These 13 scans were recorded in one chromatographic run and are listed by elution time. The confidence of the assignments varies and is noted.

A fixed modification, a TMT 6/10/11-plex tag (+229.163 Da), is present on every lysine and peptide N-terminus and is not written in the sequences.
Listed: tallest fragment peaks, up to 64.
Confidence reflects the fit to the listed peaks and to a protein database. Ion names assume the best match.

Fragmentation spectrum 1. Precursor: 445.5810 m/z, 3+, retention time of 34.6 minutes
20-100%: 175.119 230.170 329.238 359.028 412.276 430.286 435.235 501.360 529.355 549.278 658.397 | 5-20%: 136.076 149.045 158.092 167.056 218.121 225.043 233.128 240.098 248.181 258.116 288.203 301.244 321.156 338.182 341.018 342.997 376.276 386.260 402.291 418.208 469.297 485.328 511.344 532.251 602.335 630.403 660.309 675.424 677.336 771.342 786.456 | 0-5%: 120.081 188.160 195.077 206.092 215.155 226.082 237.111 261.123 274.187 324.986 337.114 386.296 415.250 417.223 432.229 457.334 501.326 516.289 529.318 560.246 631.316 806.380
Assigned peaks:
| m/z | ion |
|---|---|
| 136.076 | immonium Y |
| 158.092 | y1-NH3 |
| 175.119 | y1 |
| 218.121 | y3^2 |
| 230.170 | tag ion |
| 233.128 | PY-CO internal |
| 261.123 | PY internal |
| 301.244 | a1 |
| 321.156 | y2-NH3 |
| 329.238 | b1 |
| 338.182 | y2 |
| 402.291 | a2 |
| 412.276 | b2-H2O |
| 417.223 | y3-H2O |
| 418.208 | y3-NH3 |
| 430.286 | b2 |
| 435.235 | y3 |
| 501.360 | a3 |
| 511.344 | b3-H2O |
| 529.355 | b3 |
| 532.251 | y4-NH3 |
| 549.278 | y4 |
| 630.403 | a4 |
| 658.397 | b4 |
| 660.309 | y5-NH3 |
| 677.336 | y5 |
| 786.456 | b5 |
| 806.380 | y6 |
Match: VTVEQNPYR - 0.99
Cleavages seen: 8 of 8

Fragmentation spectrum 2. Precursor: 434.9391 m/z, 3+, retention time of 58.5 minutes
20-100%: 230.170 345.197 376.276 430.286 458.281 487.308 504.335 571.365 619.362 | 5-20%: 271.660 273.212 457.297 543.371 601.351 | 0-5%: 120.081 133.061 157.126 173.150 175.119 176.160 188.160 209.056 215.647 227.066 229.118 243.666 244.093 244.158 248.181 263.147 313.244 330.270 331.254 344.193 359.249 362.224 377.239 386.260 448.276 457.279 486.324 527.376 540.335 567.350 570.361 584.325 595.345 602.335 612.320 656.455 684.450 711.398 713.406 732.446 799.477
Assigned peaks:
| m/z | ion |
|---|---|
| 229.118 | ID internal |
| 230.170 | tag ion |
| 244.093 | DQ internal |
| 244.158 | y2-NH3^2 |
| 345.197 | b1 |
| 359.249 | y1-NH3 |
| 376.276 | y1 |
| 430.286 | a2 |
| 458.281 | b2 |
| 486.324 | y2-H2O |
| 487.308 | y2-NH3 |
| 504.335 | y2 |
| 543.371 | a3 |
| 571.365 | b3 |
| 601.351 | y3-H2O |
| 602.335 | y3-NH3 |
| 619.362 | y3 |
| 656.455 | a4 |
| 684.450 | b4 |
| 732.446 | y4 |
| 799.477 | b5 |
Match: DILIDQK - 0.99
Cleavages seen: 6 of 6

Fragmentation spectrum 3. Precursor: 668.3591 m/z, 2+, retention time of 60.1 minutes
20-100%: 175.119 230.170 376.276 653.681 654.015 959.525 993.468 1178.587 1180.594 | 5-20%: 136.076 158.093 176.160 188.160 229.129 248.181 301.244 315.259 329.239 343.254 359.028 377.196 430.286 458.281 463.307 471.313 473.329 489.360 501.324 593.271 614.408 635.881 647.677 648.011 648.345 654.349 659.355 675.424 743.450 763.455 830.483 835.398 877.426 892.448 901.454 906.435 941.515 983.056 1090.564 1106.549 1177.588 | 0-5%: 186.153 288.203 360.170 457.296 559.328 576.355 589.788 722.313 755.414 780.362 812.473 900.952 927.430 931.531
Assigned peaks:
| m/z | ion |
|---|---|
| 158.093 | y1-NH3 |
| 175.119 | y1 |
| 229.129 | y2-NH3 |
| 230.170 | tag ion |
| 315.259 | a1 |
| 343.254 | b1 |
| 360.170 | y3-NH3 |
| 377.196 | y3 |
| 430.286 | b2 |
| 473.329 | a3 |
| 501.324 | b3 |
| 593.271 | y5 |
| 614.408 | b4 |
| 659.355 | p-H2O^2 |
| 722.313 | y6 |
| 743.450 | b5 |
| 812.473 | b6-H2O |
| 830.483 | b6 |
| 835.398 | y7 |
| 906.435 | y8 |
| 931.531 | a7 |
| 941.515 | b7-H2O |
| 959.525 | b7 |
| 993.468 | y9 |
| 1090.564 | b8 |
Match: ISAIESEMAR - 0.99
Cleavages seen: 9 of 9
Species: Drosophila melanogaster

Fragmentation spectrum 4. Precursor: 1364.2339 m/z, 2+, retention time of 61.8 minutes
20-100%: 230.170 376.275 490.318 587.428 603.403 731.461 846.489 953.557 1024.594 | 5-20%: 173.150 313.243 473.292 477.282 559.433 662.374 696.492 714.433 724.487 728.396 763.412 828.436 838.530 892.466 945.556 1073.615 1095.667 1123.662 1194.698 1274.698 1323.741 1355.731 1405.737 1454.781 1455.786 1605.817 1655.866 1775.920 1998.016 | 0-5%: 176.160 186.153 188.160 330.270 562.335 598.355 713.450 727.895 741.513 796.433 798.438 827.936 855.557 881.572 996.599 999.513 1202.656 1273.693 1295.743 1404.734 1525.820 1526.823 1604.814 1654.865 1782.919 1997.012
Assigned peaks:
| m/z | ion |
|---|---|
| 230.170 | tag ion |
| 376.275 | y1 |
| 473.292 | y2-NH3 |
| 490.318 | y2 |
| 559.433 | a1 |
| 587.428 | b1 |
| 603.403 | y3 |
| 696.492 | a2 |
| 713.450 | y4-H2O |
| 714.433 | y4-NH3 |
| 724.487 | b2 |
| 727.895 | b9^2 |
| 728.396 | b9^2+i |
| 731.461 | y4 |
| 763.412 | b10^2 |
| 827.936 | b11^2 |
| 828.436 | b11^2+i |
| 838.530 | b3 |
| 846.489 | y5 |
| 945.556 | y6 |
| 953.557 | b4 |
| 996.599 | a5 |
| 1024.594 | b5 |
| 1073.615 | y7 |
| 1095.667 | a6 |
| 1123.662 | b6 |
| 1194.698 | b7 |
| 1202.656 | y8 |
| 1273.693 | y9 |
| 1274.698 | y9+i |
| 1295.743 | a8 |
| 1323.741 | b8 |
| 1355.731 | p-NH3^2 |
| 1404.734 | y10 |
| 1405.737 | y10+i |
| 1454.781 | b9 |
| 1455.786 | b9+i |
| 1525.820 | b10 |
| 1526.823 | b10+i |
| 1604.814 | y12 |
| 1605.817 | y12+i |
| 1654.865 | b11 |
| 1655.866 | b11+i |
| 1782.919 | b12 |
| 1997.012 | b14 |
| 1998.016 | b14+i |
Match: KHNDAVAEMAEQVDQLNK - 0.99
Cleavages seen: 17 of 17

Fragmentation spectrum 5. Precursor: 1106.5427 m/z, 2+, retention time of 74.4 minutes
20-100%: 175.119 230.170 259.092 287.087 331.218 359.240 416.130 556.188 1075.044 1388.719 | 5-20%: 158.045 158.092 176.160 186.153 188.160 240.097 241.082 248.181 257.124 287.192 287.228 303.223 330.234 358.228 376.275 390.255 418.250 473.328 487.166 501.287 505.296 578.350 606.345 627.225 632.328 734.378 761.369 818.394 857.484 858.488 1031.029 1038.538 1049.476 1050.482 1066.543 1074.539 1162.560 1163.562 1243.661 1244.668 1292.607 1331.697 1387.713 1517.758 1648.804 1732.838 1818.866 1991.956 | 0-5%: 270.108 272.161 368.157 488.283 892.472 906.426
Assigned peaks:
| m/z | ion |
|---|---|
| 158.092 | y1-NH3 |
| 175.119 | y1 |
| 230.170 | tag ion |
| 303.223 | a1 |
| 331.218 | b1 |
| 359.240 | y3 |
| 390.255 | a2 |
| 418.250 | b2 |
| 488.283 | y4 |
| 632.328 | b4-CH4SO |
| 761.369 | b5-CH4SO |
| 818.394 | b6-CH4SO |
| 857.484 | y7 |
| 858.488 | y7+i |
| 1049.476 | b9-CH4SO |
| 1050.482 | b9-CH4SO+i |
| 1074.539 | p-CH4SO^2 |
| 1162.560 | b10-CH4SO |
| 1163.562 | b10-CH4SO+i |
| 1243.661 | y11 |
| 1244.668 | y11+i |
| 1387.713 | y13 |
Match: TSMM[Oxidation]EGSGSLEQQLEALR - 0.65 or TSM[Oxidation]MEGSGSLEQQLEALR - 0.25
Species: Drosophila melanogaster

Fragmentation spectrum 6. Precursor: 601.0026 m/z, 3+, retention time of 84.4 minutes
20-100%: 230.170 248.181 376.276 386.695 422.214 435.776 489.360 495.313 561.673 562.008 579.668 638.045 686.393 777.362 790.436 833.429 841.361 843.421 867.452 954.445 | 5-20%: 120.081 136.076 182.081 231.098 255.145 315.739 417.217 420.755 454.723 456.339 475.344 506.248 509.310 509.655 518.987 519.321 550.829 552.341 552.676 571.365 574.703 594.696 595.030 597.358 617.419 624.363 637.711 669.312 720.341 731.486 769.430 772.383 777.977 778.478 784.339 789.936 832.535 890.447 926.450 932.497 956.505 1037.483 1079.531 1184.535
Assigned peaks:
| m/z | ion |
|---|---|
| 120.081 | immonium F |
| 230.170 | tag ion |
| 255.145 | y2-NH3 |
| 435.776 | b4^2 |
| 509.310 | b5^2 |
| 579.668 | p-CH4SO^3 |
| 867.452 | y7-CH4SO |
| 1079.531 | y9-CH4SO |
Match: KAPDFM[Oxidation]FFAPR - 0.60

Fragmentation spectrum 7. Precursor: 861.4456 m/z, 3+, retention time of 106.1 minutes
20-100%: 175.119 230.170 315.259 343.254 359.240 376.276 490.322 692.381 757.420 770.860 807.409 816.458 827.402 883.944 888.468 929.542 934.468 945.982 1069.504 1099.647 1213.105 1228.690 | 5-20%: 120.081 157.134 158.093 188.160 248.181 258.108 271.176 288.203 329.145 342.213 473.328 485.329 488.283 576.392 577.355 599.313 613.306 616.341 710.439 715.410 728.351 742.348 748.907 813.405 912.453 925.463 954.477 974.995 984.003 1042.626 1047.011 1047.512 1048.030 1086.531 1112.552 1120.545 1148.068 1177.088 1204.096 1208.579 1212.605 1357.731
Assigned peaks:
| m/z | ion |
|---|---|
| 120.081 | immonium F |
| 158.093 | y1-NH3 |
| 175.119 | y1 |
| 230.170 | tag ion |
| 258.108 | QE internal |
| 271.176 | y2-NH3 |
| 288.203 | y2 |
| 315.259 | a1 |
| 329.145 | QEA internal |
| 342.213 | y3-NH3 |
| 343.254 | b1 |
| 359.240 | y3 |
| 488.283 | y4 |
| 490.322 | b2 |
| 577.355 | b3 |
| 599.313 | y5-NH3 |
| 613.306 | b8^2 |
| 616.341 | y5 |
| 692.381 | b4 |
| 715.410 | y6 |
| 742.348 | b10^2 |
| 748.907 | y13-NH3^2 |
| 757.420 | y13^2 |
| 770.860 | b11^2 |
| 807.409 | b5 |
| 816.458 | y7 |
| 827.402 | b12^2 |
| 883.944 | b13^2 |
| 888.468 | y15^2 |
| 925.463 | b14-H2O^2 |
| 929.542 | y8 |
| 934.468 | b14^2 |
| 945.982 | y16^2 |
| 954.477 | b6 |
| 974.995 | b15-H2O^2 |
| 984.003 | b15^2 |
| 1042.626 | y9 |
| 1047.011 | y18^2 |
| 1047.512 | y18^2+i |
| 1048.030 | b16^2 |
| 1069.504 | b7 |
| 1099.647 | y10 |
| 1112.552 | b17^2 |
| 1120.545 | y19^2 |
| 1148.068 | b18^2 |
| 1208.579 | b8-NH3 |
| 1228.690 | y11 |
| 1357.731 | y12 |
Match: LFSDDFDREEGILTVQEAIR - 0.99
Cleavages seen: 19 of 19
Species: Drosophila melanogaster

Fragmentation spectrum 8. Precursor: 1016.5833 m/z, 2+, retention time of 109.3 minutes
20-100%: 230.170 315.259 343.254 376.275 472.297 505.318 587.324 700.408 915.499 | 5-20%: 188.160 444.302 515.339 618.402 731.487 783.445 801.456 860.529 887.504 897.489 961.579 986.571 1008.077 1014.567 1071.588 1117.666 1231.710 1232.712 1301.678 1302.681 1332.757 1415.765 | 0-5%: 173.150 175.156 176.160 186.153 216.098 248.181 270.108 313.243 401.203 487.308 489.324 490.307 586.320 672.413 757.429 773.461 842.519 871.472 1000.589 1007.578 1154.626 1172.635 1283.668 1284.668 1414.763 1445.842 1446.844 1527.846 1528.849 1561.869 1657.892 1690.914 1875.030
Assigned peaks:
| m/z | ion |
|---|---|
| 216.098 | TN internal |
| 230.170 | tag ion |
| 315.259 | a1 |
| 343.254 | b1 |
| 376.275 | y1 |
| 401.203 | GTEL internal |
| 444.302 | a2 |
| 472.297 | b2 |
| 487.308 | y2-H2O |
| 505.318 | y2 |
| 587.324 | b3 |
| 618.402 | y3 |
| 672.413 | a4 |
| 700.408 | b4 |
| 731.487 | y4 |
| 773.461 | a5 |
| 783.445 | b5-H2O |
| 801.456 | b5 |
| 842.519 | y5-H2O |
| 860.529 | y5 |
| 887.504 | a6 |
| 897.489 | b6-H2O |
| 915.499 | b6 |
| 961.579 | y6 |
| 986.571 | a7 |
| 1000.589 | y7-H2O |
| 1007.578 | p-H2O^2 |
| 1008.077 | p-NH3^2 |
| 1014.567 | b7 |
| 1071.588 | b8 |
| 1117.666 | y8 |
| 1154.626 | b9-H2O |
| 1172.635 | b9 |
| 1231.710 | y9 |
| 1232.712 | y9+i |
| 1283.668 | b10-H2O |
| 1284.668 | b10-H2O+i |
| 1301.678 | b10 |
| 1302.681 | b10+i |
| 1332.757 | y10 |
| 1414.763 | b11 |
| 1415.765 | b11+i |
| 1445.842 | y11 |
| 1446.844 | y11+i |
| 1527.846 | b12 |
| 1528.849 | b12+i |
Match: IEDITNVGTELIEK - 0.99
Cleavages seen: 13 of 13
Species: Drosophila melanogaster

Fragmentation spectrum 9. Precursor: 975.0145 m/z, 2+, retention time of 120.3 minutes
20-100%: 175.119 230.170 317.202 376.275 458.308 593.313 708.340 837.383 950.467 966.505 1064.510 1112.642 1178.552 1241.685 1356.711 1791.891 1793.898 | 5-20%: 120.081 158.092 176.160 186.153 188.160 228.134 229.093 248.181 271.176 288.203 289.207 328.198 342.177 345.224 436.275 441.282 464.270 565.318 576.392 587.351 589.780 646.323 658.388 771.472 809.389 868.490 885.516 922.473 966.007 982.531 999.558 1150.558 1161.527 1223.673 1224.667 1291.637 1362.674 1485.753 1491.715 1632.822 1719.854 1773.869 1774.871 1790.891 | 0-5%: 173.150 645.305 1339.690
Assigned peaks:
| m/z | ion |
|---|---|
| 120.081 | immonium F |
| 158.092 | y1-NH3 |
| 175.119 | y1 |
| 228.134 | LN internal |
| 229.093 | NN internal |
| 230.170 | tag ion |
| 271.176 | y2-NH3 |
| 288.203 | y2 |
| 289.207 | a1 |
| 317.202 | b1 |
| 328.198 | y3-NH3 |
| 342.177 | LNN internal |
| 345.224 | y3 |
| 436.275 | a2 |
| 441.282 | y4-NH3 |
| 458.308 | y4 |
| 464.270 | b2 |
| 565.318 | a3 |
| 587.351 | y5 |
| 593.313 | b3 |
| 658.388 | y6 |
| 708.340 | b4 |
| 771.472 | y7 |
| 809.389 | a5 |
| 837.383 | b5 |
| 868.490 | y8-NH3 |
| 885.516 | y8 |
| 922.473 | a6 |
| 950.467 | b6 |
| 966.007 | p-H2O^2 |
| 966.505 | p-NH3^2 |
| 982.531 | y9-NH3 |
| 999.558 | y9 |
| 1064.510 | b7 |
| 1112.642 | y10 |
| 1150.558 | a8 |
| 1161.527 | b8-NH3 |
| 1178.552 | b8 |
| 1223.673 | y11-H2O |
| 1224.667 | y11-NH3 |
| 1241.685 | y11 |
| 1291.637 | b9 |
| 1339.690 | y12-NH3 |
| 1356.711 | y12 |
| 1362.674 | b10 |
| 1485.753 | y13 |
| 1491.715 | b11 |
| 1632.822 | y14 |
Match: SFEDELNNLAELGLR - 0.99
Cleavages seen: 14 of 14
Species: Drosophila melanogaster

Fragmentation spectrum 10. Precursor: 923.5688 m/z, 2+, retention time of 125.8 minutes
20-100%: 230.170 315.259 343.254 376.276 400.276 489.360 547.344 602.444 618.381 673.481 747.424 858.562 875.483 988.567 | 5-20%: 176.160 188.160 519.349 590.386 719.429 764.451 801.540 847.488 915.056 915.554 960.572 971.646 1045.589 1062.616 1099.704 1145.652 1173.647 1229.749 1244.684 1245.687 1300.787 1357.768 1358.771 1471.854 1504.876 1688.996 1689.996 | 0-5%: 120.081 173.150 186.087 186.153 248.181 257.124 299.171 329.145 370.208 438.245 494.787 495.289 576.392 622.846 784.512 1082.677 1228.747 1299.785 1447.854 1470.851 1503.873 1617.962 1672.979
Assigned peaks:
| m/z | ion |
|---|---|
| 120.081 | immonium F |
| 186.087 | GQ internal |
| 230.170 | tag ion |
| 257.124 | GQA internal |
| 299.171 | QLG internal |
| 315.259 | a1 |
| 329.145 | AEQ internal |
| 343.254 | b1 |
| 370.208 | LGQA internal |
| 376.276 | y1 |
| 400.276 | b2 |
| 489.360 | y2 |
| 519.349 | a3 |
| 547.344 | b3 |
| 590.386 | a4 |
| 602.444 | y3 |
| 618.381 | b4 |
| 673.481 | y4 |
| 719.429 | a5 |
| 747.424 | b5 |
| 784.512 | y5-NH3 |
| 801.540 | y5 |
| 847.488 | a6 |
| 858.562 | y6 |
| 875.483 | b6 |
| 915.056 | p-NH3^2 |
| 915.554 | p-NH3^2+i |
| 960.572 | a7 |
| 971.646 | y7 |
| 988.567 | b7 |
| 1045.589 | b8 |
| 1082.677 | y8-NH3 |
| 1099.704 | y8 |
| 1145.652 | a9 |
| 1173.647 | b9 |
| 1228.747 | y9 |
| 1229.749 | y9+i |
| 1244.684 | b10 |
| 1245.687 | b10+i |
| 1299.785 | y10 |
| 1300.787 | y10+i |
| 1357.768 | b11 |
| 1358.771 | b11+i |
| 1470.851 | b12 |
| 1471.854 | b12+i |
| 1503.873 | y12 |
| 1504.876 | y12+i |
Match: LGFAEQLGQALIK - 0.99
Cleavages seen: 12 of 12
Species: Drosophila melanogaster

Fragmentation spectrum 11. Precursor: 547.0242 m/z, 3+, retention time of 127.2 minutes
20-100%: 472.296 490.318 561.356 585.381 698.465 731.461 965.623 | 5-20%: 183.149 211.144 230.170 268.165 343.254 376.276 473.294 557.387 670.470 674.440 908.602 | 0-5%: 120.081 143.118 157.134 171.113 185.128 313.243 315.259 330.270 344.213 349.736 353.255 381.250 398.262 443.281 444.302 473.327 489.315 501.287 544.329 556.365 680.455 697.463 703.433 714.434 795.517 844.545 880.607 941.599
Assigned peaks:
| m/z | ion |
|---|---|
| 143.118 | LG-CO internal |
| 157.134 | LA-CO internal |
| 171.113 | LG internal |
| 183.149 | LP-CO internal |
| 185.128 | LA internal |
| 211.144 | LP internal |
| 230.170 | tag ion |
| 268.165 | PLG internal |
| 315.259 | a1 |
| 343.254 | b1 |
| 376.276 | y1 |
| 381.250 | LPLG internal |
| 444.302 | a2 |
| 472.296 | b2 |
| 473.294 | y2-NH3 |
| 490.318 | y2 |
| 544.329 | y3-NH3 |
| 557.387 | a3 |
| 561.356 | y3 |
| 585.381 | b3 |
| 670.470 | a4 |
| 674.440 | y4 |
| 680.455 | b4-H2O |
| 698.465 | b4 |
| 714.434 | y5-NH3 |
| 731.461 | y5 |
| 795.517 | b5 |
| 844.545 | y6 |
| 880.607 | a6 |
| 908.602 | b6 |
| 941.599 | y7 |
| 965.623 | b7 |
Match: IELLPLGLANK - 0.99
Cleavages seen: 10 of 10

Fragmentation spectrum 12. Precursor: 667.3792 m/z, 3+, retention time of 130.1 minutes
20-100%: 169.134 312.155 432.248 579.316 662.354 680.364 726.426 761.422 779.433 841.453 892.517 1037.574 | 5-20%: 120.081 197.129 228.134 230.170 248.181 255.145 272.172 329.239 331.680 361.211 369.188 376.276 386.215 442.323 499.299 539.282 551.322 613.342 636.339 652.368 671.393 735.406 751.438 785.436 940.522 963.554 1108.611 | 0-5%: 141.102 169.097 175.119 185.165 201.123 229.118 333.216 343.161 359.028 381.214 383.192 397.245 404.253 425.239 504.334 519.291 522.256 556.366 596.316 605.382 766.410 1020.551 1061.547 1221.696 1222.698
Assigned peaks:
| m/z | ion |
|---|---|
| 120.081 | immonium F |
| 141.102 | AP-CO internal |
| 169.097 | AP internal |
| 169.134 | PV-CO internal |
| 175.119 | y1 |
| 197.129 | PV internal |
| 201.123 | TV internal |
| 228.134 | LN internal |
| 229.118 | DL internal |
| 230.170 | tag ion |
| 255.145 | y2-NH3 |
| 272.172 | y2 |
| 312.155 | PVD internal |
| 333.216 | a1 |
| 343.161 | DLN internal |
| 361.211 | b1 |
| 369.188 | y3-NH3 |
| 383.192 | APVD internal |
| 386.215 | y3 |
| 404.253 | a2 |
| 425.239 | PVDL internal |
| 432.248 | b2 |
| 499.299 | y4 |
| 519.291 | y9^2 |
| 539.282 | PVDLN internal |
| 551.322 | a3 |
| 579.316 | b3 |
| 596.316 | y5-NH3 |
| 613.342 | y5 |
| 652.368 | y12-NH3^2 |
| 662.354 | b4-H2O |
| 680.364 | b4 |
| 726.426 | y6 |
| 751.438 | a5 |
| 761.422 | b5-H2O |
| 779.433 | b5 |
| 841.453 | y7 |
| 892.517 | b6 |
| 940.522 | y8 |
| 963.554 | b7 |
| 1020.551 | y9-NH3 |
| 1037.574 | y9 |
| 1108.611 | y10 |
| 1221.696 | y11 |
| 1222.698 | y11+i |
Match: MAFTVIAPVDLNLNPR - 0.99
Cleavages seen: 15 of 15
Species: Drosophila melanogaster

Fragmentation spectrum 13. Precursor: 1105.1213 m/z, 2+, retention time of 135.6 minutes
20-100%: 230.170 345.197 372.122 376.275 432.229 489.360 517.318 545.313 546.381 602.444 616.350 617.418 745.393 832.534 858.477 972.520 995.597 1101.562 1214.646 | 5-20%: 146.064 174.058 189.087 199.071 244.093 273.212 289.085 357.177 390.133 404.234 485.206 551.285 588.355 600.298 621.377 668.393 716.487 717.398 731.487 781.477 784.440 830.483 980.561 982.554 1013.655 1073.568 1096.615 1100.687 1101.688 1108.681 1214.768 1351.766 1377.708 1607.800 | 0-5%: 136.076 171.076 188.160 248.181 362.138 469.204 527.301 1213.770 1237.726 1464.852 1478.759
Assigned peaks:
| m/z | ion |
|---|---|
| 136.076 | immonium Y |
| 230.170 | tag ion |
| 244.093 | NE internal |
| 345.197 | b1 |
| 357.177 | EIN internal |
| 376.275 | y1 |
| 404.234 | a2 |
| 432.229 | b2 |
| 489.360 | y2 |
| 517.318 | a3 |
| 527.301 | b3-H2O |
| 545.313 | b3 |
| 588.355 | a4 |
| 602.444 | y3 |
| 616.350 | b4 |
| 717.398 | a5 |
| 731.487 | y4 |
| 745.393 | b5 |
| 830.483 | a6 |
| 832.534 | y5 |
| 858.477 | b6 |
| 972.520 | b7 |
| 995.597 | y6 |
| 1073.568 | a8 |
| 1096.615 | p-NH3^2 |
| 1101.562 | b8 |
| 1108.681 | y7 |
| 1214.646 | b9 |
| 1237.726 | y8 |
| 1351.766 | y9 |
| 1377.708 | b10 |
| 1464.852 | y10 |
| 1478.759 | b11 |
| 1607.800 | b12 |
Match: DSLAEINELYTEIIK - 0.99
Cleavages seen: 14 of 14
Species: Drosophila melanogaster

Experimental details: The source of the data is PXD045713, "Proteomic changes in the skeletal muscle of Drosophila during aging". The sample comes from Drosophila melanogaster. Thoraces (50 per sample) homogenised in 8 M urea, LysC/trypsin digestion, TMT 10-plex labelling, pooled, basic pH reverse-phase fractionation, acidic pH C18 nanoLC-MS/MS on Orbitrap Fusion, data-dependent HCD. Sample details: run type: fraction series; strain: w1118; material: thorax (skeletal muscle), male; mixed conditions: age 1 week and 8 weeks; fraction: 15. The protease here was trypsin. MS/MS on Orbitrap Fusion, fragmentation by HCD.